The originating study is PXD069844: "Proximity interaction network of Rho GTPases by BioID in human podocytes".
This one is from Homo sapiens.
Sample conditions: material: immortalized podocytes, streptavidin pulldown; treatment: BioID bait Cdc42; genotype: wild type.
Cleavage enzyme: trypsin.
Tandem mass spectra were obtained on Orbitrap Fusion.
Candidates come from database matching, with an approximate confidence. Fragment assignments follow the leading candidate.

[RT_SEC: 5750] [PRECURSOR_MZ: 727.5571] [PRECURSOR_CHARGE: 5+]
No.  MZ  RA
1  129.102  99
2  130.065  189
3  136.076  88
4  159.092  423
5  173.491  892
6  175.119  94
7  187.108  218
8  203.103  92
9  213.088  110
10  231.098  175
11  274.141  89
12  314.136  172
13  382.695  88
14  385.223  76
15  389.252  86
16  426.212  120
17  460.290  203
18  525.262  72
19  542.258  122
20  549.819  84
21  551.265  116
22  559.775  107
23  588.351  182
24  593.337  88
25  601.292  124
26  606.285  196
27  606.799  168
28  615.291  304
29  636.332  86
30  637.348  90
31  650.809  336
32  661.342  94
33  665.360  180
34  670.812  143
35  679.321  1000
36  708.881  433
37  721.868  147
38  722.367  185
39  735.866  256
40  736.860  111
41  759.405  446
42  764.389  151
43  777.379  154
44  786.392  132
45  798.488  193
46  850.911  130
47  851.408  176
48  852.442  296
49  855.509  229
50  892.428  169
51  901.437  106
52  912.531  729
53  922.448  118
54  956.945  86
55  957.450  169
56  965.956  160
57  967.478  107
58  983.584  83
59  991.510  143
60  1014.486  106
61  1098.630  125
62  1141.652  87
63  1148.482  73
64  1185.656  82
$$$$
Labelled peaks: y(1) 175.119 | y(3) 389.252 | y(4) 460.290 | y(5) 588.351 | y(7) 798.488 | y(8) 855.509 | y(9) 912.531 | y(10) 1098.630 | y(10)++ 549.819 | y(11) 1185.656 | y(11)++ 593.337 | y(13)++ 665.360 | y(14)++ 708.881 | y(15)++ 759.405 | y(16)++ 852.442 | y(18)++ 967.478 | b(3) 385.223 | b(5) 636.332 | b(6) 764.389 | b(6)++ 382.695 | b(7) 851.408 | b(7)++ 426.212 | b(8) 1014.486 | b(9)++ 551.265 | b(10)++ 615.291 | b(11)++ 650.809 | b(12)++ 679.321 | b(13)++ 735.866 | b(14)++ 786.392 | b(15)++ 850.911 | b(16)++ 901.437 | b(16)+++ 601.292 | b(17)++ 965.956 | b(9)-H2O++ 542.258 | b(10)-H2O++ 606.285 | b(12)-NH3++ 670.812 | b(14)-H2O++ 777.379 | b(16)-H2O++ 892.428 | b(17)-H2O++ 956.945 | b(17)-NH3++ 957.450 | internal TE-CO 203.103 | internal TE-H2O 213.088 | internal TE 231.098 | internal SK[Carboxymethyl] 274.141 | imm(Y) 136.076 | imm(W) 159.092
Likeliest peptide: RVEHNQSYSQAGITETEWTSGSSK[Carboxymethyl]GGPLQALTR
Confidence: 75%